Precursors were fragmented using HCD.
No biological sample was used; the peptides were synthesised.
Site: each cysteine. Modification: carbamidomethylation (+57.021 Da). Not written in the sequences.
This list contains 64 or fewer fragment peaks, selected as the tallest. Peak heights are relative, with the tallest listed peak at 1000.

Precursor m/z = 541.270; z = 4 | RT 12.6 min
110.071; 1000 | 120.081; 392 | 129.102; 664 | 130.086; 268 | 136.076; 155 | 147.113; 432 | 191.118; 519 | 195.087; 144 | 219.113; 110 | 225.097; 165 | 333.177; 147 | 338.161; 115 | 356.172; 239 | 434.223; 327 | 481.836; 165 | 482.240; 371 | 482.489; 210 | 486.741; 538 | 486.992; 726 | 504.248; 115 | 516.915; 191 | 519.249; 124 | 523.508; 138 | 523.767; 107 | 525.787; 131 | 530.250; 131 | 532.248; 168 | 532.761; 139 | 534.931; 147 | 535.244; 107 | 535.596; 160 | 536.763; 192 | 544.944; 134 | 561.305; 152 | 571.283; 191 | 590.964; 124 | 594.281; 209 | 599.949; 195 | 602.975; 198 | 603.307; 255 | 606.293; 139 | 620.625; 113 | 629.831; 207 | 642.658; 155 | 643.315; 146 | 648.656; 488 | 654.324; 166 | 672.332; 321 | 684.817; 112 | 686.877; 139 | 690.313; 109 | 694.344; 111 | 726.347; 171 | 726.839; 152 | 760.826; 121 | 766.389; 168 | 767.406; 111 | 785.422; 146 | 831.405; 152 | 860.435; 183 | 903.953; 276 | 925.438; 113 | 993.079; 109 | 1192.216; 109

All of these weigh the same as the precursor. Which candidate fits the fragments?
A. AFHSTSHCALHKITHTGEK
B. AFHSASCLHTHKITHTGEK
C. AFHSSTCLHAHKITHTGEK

Candidate C, AFHSSTCLHAHKITHTGEK. Matches (b and y ions) = 14 for A, 13 for B and 17 for C.

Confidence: almost certain, 99%
Identified fragments: immonium H at 110.071; immonium F at 120.081; y1-H2O at 129.102; y1-NH3 at 130.086; y1 at 147.113; a2 at 191.118; b2 at 219.113; internal HS at 225.097; y3 at 333.177; b3-H2O at 338.161; b3 at 356.172; y4 at 434.223; y17++++ at 486.741; y17++++ iso1 at 486.992; y18++++ at 523.508; y9++ at 525.787; prec-H2O++++ at 536.763; y14+++ at 544.944; y10++ at 561.305; y5 at 571.283; y16+++ at 602.975; y16+++ iso1 at 603.307; y11++ at 629.831; y17+++ at 648.656; y6-H2O at 654.324; y6 at 672.332; y13++ at 766.389; y7-H2O at 767.406; y7 at 785.422; y15++ at 860.435; y16++ at 903.953